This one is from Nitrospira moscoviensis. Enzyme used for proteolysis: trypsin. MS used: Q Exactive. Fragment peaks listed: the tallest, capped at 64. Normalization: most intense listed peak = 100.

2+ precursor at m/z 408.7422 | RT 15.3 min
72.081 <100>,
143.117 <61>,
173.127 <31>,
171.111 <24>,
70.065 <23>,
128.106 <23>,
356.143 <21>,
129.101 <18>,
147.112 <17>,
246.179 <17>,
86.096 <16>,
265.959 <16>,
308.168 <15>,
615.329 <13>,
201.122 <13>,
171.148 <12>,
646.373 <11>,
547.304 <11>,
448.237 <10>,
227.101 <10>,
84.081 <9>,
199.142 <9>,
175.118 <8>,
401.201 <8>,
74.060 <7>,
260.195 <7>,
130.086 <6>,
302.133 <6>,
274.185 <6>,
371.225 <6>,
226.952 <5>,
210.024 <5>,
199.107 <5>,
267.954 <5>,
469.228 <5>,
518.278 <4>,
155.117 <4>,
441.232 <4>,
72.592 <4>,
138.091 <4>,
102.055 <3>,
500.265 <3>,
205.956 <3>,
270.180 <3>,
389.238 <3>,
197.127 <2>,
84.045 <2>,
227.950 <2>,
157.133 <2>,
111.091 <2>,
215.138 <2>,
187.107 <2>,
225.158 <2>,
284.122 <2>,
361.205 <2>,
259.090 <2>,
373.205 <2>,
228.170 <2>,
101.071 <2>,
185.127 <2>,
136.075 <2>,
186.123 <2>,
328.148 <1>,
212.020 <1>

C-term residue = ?
Lysine [K].

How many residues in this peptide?
Residue count: 8.

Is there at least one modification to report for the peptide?
Nope.

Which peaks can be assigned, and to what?
y(1) = 147.112, y(2) = 246.179, y(3) = 361.205, y(4) = 448.237, y(5) = 547.304, y(6) = 646.373, b(2) = 171.111, b(3) = 270.180, y(1)-18 = 129.101, y(1)-17 = 130.086, y(2)-18 = 228.170, a(2) = 143.117, internal VV-28 = 171.148, internal VS = 187.107, internal VV = 199.142, internal VSD-18 = 284.122, internal VSD = 302.133, internal VVSD = 401.201, immonium V = 72.081, immonium K-17 = 84.081

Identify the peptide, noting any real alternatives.
AVVVSDVK
Conf.: 0.99

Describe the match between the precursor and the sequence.
The calculated m/z comes out at 408.7449, for an error of -6.6 ppm.

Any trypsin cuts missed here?
Count: 0.

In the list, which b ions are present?
b2 and b3.